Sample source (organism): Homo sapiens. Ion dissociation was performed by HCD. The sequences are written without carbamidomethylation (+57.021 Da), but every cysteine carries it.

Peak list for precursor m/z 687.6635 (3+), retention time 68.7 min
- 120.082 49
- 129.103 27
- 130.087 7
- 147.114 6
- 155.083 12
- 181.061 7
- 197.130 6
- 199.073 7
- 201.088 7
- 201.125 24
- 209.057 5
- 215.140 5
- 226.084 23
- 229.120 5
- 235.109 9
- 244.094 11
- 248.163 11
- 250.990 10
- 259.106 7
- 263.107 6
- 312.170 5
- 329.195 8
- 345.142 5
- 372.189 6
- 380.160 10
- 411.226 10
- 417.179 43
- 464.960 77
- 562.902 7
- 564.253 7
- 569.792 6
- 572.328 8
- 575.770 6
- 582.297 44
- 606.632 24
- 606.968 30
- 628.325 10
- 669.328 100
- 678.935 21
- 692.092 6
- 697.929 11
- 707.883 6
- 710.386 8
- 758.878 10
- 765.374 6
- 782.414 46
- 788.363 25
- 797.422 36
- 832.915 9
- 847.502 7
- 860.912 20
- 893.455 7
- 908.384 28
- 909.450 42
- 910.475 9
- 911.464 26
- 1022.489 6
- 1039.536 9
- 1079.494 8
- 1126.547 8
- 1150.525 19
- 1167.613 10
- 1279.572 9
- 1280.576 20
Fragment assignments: y1 +K 147.114; y2 +T 248.163; y3 +Y 411.226; y5 +GN 582.297; y6 +S 669.328; y7 +I 782.414; y8 +E 911.464; y11 +SGA 1126.547; b3 +KEN 372.189; b7 788.363; b10 +FSG 1079.494; b11 +A 1150.525; b11(2+) 575.770; b12 +E 1279.572; y1-18 129.103; y1-17 130.087; y7-17 765.374; y8-18 893.455; y10-17 1022.489; internal SGN 259.106; internal SGAE 345.142; internal PGFD 417.179; internal PGFDF 564.253; imm F 120.082
Best candidate: KENPGFDFSGAEISGNYTK
Confidence: 99%
Modified residues: none
Molecular formula: C91H133N23O32
Calculated mass: 2059.9487 Da
Precursor error: +9.7 ppm
Share of listed intensity explained: 46%
Organism: Homo sapiens
Neutral mass: 2059.969 Da
Residues the ladder does not order: K1-N3, P4-D7, S9-G10, G15-N16